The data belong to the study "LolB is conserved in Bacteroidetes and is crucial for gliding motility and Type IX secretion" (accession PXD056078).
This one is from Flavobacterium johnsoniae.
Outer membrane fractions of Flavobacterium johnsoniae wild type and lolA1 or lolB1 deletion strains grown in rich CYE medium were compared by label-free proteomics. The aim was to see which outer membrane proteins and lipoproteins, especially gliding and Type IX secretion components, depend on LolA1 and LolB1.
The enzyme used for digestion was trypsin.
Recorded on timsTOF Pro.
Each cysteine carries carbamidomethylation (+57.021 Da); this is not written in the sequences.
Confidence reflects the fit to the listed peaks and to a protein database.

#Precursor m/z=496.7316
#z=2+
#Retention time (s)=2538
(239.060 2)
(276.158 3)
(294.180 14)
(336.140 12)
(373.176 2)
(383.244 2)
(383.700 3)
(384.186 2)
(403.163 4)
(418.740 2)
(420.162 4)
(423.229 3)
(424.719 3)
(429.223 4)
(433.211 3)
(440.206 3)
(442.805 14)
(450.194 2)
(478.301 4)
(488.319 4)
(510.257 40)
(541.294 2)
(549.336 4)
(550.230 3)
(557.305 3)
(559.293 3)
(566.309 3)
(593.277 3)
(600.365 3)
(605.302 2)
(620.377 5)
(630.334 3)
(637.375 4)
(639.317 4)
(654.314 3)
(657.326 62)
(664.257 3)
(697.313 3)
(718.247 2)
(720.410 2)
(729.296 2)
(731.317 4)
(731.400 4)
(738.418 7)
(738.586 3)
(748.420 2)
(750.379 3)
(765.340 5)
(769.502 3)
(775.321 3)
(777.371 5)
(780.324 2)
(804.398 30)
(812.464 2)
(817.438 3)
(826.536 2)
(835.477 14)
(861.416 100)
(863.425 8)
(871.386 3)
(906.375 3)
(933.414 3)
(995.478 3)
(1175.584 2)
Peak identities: {"y2 +FK": 294.180, "y3 +E": 423.229, "y4 +S": 510.257, "y5 +F": 657.326, "y6 +F": 804.398, "y7 +G": 861.416, "b3 +MGF": 336.140, "y5-H2O": 639.317}
Suggested sequence: MGFFSEFK
Conf.: firm, 99%
Modifications: none
Formula: C48H65N9O12S
Backbone bonds with an ion: 6 of 7
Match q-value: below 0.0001
Taxon: Flavobacterium johnsoniae
Neutral mass: 991.449 Da
Order taken from the database: F7-K8